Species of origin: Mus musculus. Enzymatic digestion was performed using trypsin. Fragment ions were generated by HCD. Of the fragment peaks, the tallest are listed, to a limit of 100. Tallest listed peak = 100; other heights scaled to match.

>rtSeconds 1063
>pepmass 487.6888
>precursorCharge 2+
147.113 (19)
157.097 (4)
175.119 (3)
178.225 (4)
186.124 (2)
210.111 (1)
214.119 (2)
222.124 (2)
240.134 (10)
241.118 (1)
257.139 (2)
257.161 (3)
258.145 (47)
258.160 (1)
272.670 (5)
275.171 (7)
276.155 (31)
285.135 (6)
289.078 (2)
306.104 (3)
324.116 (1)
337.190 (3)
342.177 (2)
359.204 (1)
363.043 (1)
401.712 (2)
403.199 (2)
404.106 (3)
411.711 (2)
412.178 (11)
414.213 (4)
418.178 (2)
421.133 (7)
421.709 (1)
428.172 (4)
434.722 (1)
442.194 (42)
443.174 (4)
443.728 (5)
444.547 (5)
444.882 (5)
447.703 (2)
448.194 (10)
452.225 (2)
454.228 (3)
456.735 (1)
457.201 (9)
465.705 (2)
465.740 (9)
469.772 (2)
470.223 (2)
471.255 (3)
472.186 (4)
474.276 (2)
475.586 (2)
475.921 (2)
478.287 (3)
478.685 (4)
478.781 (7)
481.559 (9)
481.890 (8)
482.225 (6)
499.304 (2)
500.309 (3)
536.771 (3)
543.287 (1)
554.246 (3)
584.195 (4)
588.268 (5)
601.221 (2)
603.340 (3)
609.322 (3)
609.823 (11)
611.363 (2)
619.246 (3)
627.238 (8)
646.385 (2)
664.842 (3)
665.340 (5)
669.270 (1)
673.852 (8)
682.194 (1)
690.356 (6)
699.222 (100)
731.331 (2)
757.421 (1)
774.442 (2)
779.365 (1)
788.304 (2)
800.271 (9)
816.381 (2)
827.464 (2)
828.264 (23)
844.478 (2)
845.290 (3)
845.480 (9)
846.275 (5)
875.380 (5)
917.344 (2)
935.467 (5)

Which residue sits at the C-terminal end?
Lysine [K].

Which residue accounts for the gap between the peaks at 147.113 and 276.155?
Measured gap 129.042 versus residue mass 129.043: a match to glutamate (E).

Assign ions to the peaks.
- y1, 147.113
- y2, 276.155
- y4, 554.246
- y5, 669.270
- b2, 306.104
- b3, 421.133
- b4, 584.195
- b5, 699.222
- b6, 828.264
- y2-18, 258.145
- b2-17, 289.078
- b3-17, 404.106
- b5-17, 682.194
- a6, 800.271
- precursor-18^2+, 478.685

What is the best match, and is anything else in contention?
C[Methylthio]RDYDEK
Estimated confidence: near certain, 99%

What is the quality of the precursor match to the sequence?
Since the calculated m/z is 487.6890, the error works out to -0.3 ppm.

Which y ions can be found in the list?
y1, y2, y4 and y5.

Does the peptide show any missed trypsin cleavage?
1 skipped, after R2.